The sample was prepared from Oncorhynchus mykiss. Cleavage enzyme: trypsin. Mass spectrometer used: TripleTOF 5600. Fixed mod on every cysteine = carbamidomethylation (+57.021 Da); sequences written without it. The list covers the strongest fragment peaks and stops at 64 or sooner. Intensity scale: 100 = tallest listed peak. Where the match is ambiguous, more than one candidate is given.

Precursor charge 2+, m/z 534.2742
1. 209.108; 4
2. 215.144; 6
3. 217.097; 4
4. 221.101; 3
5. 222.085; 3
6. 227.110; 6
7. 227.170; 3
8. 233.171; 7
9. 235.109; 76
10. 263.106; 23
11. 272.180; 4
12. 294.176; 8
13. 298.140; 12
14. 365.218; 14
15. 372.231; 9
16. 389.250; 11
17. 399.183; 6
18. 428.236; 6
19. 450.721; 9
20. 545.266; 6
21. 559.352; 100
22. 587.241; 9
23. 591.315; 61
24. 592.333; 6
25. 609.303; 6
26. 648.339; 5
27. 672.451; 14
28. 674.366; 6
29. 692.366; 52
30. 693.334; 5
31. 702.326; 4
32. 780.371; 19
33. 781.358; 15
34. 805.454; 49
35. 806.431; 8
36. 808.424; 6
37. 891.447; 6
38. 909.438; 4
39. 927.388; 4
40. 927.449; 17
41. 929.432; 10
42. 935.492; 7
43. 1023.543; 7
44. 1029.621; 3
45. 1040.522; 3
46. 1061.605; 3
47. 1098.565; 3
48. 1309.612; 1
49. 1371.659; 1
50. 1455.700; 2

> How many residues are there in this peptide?
The peptide is 9 residues long.

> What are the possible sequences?
DFLTPEAFK
Assignment confidence: 99%

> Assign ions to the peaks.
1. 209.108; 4 ?
2. 215.144; 6 ?
3. 217.097; 4 ?
4. 221.101; 3 ?
5. 222.085; 3 ?
6. 227.110; 6 ?
7. 227.170; 3 ?
8. 233.171; 7 ?
9. 235.109; 76 a2
10. 263.106; 23 b2
11. 272.180; 4 ?
12. 294.176; 8 y2
13. 298.140; 12 int PEA
14. 365.218; 14 y3
15. 372.231; 9 ?
16. 389.250; 11 ?
17. 399.183; 6 ?
18. 428.236; 6 ?
19. 450.721; 9 ?
20. 545.266; 6 ?
21. 559.352; 100 ?
22. 587.241; 9 ?
23. 591.315; 61 y5
24. 592.333; 6 ?
25. 609.303; 6 ?
26. 648.339; 5 ?
27. 672.451; 14 ?
28. 674.366; 6 ?
29. 692.366; 52 y6
30. 693.334; 5 ?
31. 702.326; 4 ?
32. 780.371; 19 ?
33. 781.358; 15 ?
34. 805.454; 49 y7
35. 806.431; 8 ?
36. 808.424; 6 ?
37. 891.447; 6 ?
38. 909.438; 4 ?
39. 927.388; 4 ?
40. 927.449; 17 ?
41. 929.432; 10 ?
42. 935.492; 7 y8-NH3
43. 1023.543; 7 ?
44. 1029.621; 3 ?
45. 1040.522; 3 ?
46. 1061.605; 3 ?
47. 1098.565; 3 ?
48. 1309.612; 1 ?
49. 1371.659; 1 ?
50. 1455.700; 2 ?

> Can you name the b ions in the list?
b2.

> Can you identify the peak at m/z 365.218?
m/z 365.218 is labelled y3, which refers to the last 3 residues (AFK), charge 1+.